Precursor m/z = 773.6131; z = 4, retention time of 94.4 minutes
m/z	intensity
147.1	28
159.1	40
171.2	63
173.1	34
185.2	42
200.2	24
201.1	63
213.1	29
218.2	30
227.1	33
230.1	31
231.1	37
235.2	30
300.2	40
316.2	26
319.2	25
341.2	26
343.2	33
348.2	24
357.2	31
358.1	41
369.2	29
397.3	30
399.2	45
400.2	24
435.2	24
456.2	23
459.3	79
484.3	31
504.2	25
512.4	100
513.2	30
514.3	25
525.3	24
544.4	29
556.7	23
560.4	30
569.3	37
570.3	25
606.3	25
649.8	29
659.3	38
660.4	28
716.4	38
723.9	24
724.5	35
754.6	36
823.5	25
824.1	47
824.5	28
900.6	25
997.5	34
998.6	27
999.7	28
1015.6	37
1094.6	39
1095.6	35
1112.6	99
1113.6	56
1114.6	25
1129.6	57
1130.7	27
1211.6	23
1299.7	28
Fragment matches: no assignments
Possible peptides: no confident match
Neutral mass: 3090.423 Da

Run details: Proteins were digested with trypsin. Ion dissociation was performed by HCD. Low-resolution MS/MS; allow 0.5 m/z on fragment masses.